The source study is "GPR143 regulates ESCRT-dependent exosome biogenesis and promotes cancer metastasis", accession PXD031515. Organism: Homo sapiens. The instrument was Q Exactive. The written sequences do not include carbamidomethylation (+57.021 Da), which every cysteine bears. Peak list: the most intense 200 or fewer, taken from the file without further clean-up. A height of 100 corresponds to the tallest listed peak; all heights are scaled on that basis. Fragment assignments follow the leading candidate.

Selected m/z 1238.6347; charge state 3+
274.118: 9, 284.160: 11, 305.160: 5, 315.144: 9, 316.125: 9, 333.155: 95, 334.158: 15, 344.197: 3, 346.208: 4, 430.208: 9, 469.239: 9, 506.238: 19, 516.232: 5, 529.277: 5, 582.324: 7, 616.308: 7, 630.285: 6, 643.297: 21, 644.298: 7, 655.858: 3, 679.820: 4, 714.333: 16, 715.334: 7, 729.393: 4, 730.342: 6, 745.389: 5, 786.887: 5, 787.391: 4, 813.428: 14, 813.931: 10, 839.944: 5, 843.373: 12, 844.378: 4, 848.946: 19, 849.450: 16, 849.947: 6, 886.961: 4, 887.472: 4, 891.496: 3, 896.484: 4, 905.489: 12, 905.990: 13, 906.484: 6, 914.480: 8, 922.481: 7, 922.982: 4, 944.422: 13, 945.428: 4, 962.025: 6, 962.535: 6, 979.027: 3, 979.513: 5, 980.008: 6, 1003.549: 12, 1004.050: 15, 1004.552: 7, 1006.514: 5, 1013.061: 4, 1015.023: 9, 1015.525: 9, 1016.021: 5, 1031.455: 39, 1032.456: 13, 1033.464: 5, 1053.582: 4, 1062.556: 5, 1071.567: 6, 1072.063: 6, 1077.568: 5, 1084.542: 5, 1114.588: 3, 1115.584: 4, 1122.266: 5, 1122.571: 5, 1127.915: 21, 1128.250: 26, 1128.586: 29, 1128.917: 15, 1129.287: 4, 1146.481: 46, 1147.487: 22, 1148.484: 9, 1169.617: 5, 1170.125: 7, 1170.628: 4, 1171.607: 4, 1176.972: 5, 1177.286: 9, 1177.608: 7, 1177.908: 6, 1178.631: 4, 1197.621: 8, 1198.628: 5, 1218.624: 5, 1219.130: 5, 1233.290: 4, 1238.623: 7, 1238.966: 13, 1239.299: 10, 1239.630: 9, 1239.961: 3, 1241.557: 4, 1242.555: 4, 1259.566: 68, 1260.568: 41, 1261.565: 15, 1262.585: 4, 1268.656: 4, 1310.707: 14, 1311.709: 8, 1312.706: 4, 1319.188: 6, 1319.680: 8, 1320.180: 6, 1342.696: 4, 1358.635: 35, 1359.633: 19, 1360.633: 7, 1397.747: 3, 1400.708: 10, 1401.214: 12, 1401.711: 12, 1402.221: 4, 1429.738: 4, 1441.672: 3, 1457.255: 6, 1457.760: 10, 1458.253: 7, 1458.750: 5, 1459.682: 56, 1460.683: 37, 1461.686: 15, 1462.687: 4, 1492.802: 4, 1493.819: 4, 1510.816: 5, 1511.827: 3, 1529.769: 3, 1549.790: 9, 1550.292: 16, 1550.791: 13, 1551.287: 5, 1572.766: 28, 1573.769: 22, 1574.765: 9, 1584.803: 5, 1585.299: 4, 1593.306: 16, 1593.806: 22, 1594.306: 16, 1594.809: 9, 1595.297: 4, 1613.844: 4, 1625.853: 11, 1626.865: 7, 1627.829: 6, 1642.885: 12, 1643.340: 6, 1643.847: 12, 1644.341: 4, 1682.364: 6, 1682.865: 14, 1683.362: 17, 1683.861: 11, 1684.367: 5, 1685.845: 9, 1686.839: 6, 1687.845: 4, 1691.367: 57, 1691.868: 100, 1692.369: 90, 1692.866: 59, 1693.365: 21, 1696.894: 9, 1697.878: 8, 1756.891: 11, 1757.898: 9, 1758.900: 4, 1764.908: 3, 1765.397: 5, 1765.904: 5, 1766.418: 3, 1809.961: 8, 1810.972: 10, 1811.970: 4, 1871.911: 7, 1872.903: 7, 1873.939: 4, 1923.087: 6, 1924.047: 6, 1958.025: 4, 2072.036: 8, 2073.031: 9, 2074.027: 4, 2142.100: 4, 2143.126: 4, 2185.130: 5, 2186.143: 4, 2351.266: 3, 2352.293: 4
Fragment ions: int(PVS) = 284.160; a3 = 305.160; b3-H2O = 315.144; b3-NH3 = 316.125; b3 = 333.155; b3 13C = 334.158; int(FPV) = 344.197; y3 = 346.208; b4 = 430.208; int(PVSGQ) = 469.239; y4 = 506.238; y9++ = 516.232; b5 = 529.277; int(PVSGQL) = 582.324; b6 = 616.308; y11++ = 630.285; y5 = 643.297; y5 13C = 644.298; y12++ = 679.820; y6 = 714.333; y6 13C = 715.334; y13++ = 730.342; y14++ = 786.887; y14++ 13C = 787.391; y7 = 843.373; y7 13C = 844.378; b9 = 914.480; y8 = 944.422; y8 13C = 945.428; b18++ = 979.513; b18++ 13C = 980.008; b19-NH3++ = 1006.514; b19++ = 1015.023; b19++ 13C = 1015.525; b19++ 13C2 = 1016.021; y9 = 1031.455; y9 13C = 1032.456; y9 13C2 = 1033.464; b20-H2O++ = 1062.556; b20++ = 1071.567; b20++ 13C = 1072.063; y20-NH3++ = 1084.542; y31+++ = 1127.915; y31+++ 13C = 1128.250; y31+++ 13C2 = 1128.586; y31+++ 13C3 = 1128.917; y10 = 1146.481; y10 13C = 1147.487; y10 13C2 = 1148.484; b22-H2O++ = 1169.617; b22-H2O++ 13C = 1170.125; b22-H2O++ 13C2 = 1170.628; b22++ = 1178.631; precursor+++ = 1238.623; precursor+++ 13C = 1238.966; precursor+++ 13C2 = 1239.299; precursor+++ 13C3 = 1239.630; y11-H2O = 1241.557; y11-H2O 13C = 1242.555; y11 = 1259.566; y11 13C = 1260.568; y11 13C2 = 1261.565; y11 13C3 = 1262.585; y23++ = 1268.656; y24++ = 1319.188; y24++ 13C = 1319.680; y24++ 13C2 = 1320.180; y12 = 1358.635; y12 13C = 1359.633; y12 13C2 = 1360.633; y25++ = 1400.708; y25++ 13C = 1401.214; y25++ 13C2 = 1401.711; y25++ 13C3 = 1402.221; y13-H2O = 1441.672; y26++ = 1457.255; y26++ 13C = 1457.760; y26++ 13C2 = 1458.253; y26++ 13C3 = 1458.750; y13 = 1459.682; y13 13C = 1460.683; y13 13C2 = 1461.686; y13 13C3 = 1462.687; b14 = 1529.769; y28++ = 1549.790; y28++ 13C = 1550.292; y28++ 13C2 = 1550.791; y28++ 13C3 = 1551.287; y14 = 1572.766; y14 13C = 1573.769; y14 13C2 = 1574.765; y29-NH3++ = 1584.803; y29-NH3++ 13C = 1585.299; y29++ = 1593.306; y29++ 13C = 1593.806; y29++ 13C2 = 1594.306; y29++ 13C3 = 1594.809; y31-H2O++ = 1682.364; y31-NH3++ = 1682.865; y31-NH3++ 13C = 1683.362; y31-NH3++ 13C2 = 1683.861; y31-NH3++ 13C3 = 1684.367; y15 = 1685.845; y15 13C = 1686.839; y15 13C2 = 1687.845; y31++ = 1691.367; y31++ 13C = 1691.868; y31++ 13C2 = 1692.369; y31++ 13C3 = 1692.866; y16 = 1756.891; y16 13C = 1757.898; y16 13C2 = 1758.900; y32++ = 1764.908; y32++ 13C = 1765.397; y32++ 13C2 = 1765.904; y32++ 13C3 = 1766.418; y17 = 1871.911; y17 13C = 1872.903; y19 = 2072.036; y19 13C = 2073.031; y19 13C2 = 2074.027; b20 = 2142.100; b20 13C = 2143.126; y20 = 2185.130; y20 13C = 2186.143
Proposed sequence: NAFPVSGQLYTTHLLSLDALLTVIDSTEAHCQAK (prob. 99%)
PTMs: only the fixed ones | Precursor mass error: +1.4 ppm | Intensity explained: 77% | Protein match: Golgi-specific brefeldin A-resistance guanine nucleotide exchange factor 1 (GBF1, Q92538) | Observed mass: 3712.882 Da